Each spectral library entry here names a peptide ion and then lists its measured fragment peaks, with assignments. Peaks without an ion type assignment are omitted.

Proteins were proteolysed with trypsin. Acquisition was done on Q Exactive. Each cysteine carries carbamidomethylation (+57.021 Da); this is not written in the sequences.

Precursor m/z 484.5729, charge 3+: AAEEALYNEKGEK
102.055[23] imm E,
115.087[41] a2,
129.103[44] y1-18,
130.086[14] y1-17,
136.076[30] imm Y,
143.082[27] b2,
147.113[26] y1,
258.146[7] y2-18,
312.120[8] int. AEE-18,
330.131[12] int. AEE,
333.178[11] y3,
461.273[11] y4,
590.315[10] y5,
704.357[38] y6,
867.421[100] y7,
980.506[20] y8,
1051.540[6] y9
Confidence: near certain, 99%

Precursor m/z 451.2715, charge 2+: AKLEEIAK
84.081[26] imm K-17,
86.097[21] imm L/I,
101.108[2] imm K,
102.055[2] imm E,
129.102[100] y1-18,
130.086[8] y1-17,
147.113[12] y1,
183.113[4] b2-17,
200.140[11] b2,
218.150[11] y2,
295.214[2] b3-18,
313.223[3] b3,
331.234[7] y3,
354.166[2] int. LEE-18,
372.177[20] int. LEE,
442.266[3] b4,
443.214[4] int. EEIA,
460.277[7] y4,
485.262[3] int. LEEI,
571.309[6] b5,
589.320[14] y5,
684.393[2] b6,
702.403[48] y6,
813.473[6] y7-17,
830.497[11] y7
Confidence: near certain, 99%

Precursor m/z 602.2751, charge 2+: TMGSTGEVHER
104.053[2] imm M,
175.119[6] y1,
205.101[33] a2,
233.096[10] b2,
290.117[6] b3,
304.162[2] y2,
405.201[2] y7-18^2,
414.205[2] y7^2,
424.197[4] y3-17,
441.222[8] y3,
457.720[2] y8^2,
477.227[2] y9-18^2,
486.230[2] y9^2,
540.289[13] y4,
669.333[3] y5,
726.354[26] y6,
810.373[2] y7-17,
827.401[27] y7,
914.432[14] y8,
953.443[4] y9-18,
954.430[3] y9-17,
971.454[100] y9
Confidence: near certain, 99%